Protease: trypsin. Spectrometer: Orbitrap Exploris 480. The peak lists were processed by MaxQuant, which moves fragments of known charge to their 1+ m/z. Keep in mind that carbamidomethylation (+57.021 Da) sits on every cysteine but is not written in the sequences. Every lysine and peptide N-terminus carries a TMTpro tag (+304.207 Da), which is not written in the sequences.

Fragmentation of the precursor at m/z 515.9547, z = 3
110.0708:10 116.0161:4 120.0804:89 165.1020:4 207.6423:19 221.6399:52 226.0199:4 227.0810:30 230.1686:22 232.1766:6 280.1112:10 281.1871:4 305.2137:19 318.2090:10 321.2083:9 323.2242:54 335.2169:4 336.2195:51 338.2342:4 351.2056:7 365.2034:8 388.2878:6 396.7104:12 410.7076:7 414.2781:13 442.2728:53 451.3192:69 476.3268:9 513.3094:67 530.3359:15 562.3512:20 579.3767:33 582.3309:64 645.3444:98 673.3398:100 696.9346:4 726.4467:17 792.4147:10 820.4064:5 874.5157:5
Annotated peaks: 673.34 -> b3+, 645.34 -> a3+, 120.08 -> immonium F, 451.32 -> y1+, 513.31 -> b2+, 442.27 -> b1+, 221.64 -> b1++, 579.38 -> y2+, 562.35 -> y2-NH3+, 305.21 -> tag ion, 726.45 -> y3+, 414.28 -> a1+, 110.07 -> immonium H, 792.41 -> a4+, 410.71 -> b4++, 820.41 -> b4+
Rank 1: HACFFQK, probability 99%
Formula: C59[13C]14H110N14[15N]4O16S; Monoisotopic mass: 1544.8419 Da; Error: +0.2 ppm; Explained intensity: 65%; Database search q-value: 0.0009; Order not fixed by the main ion series: none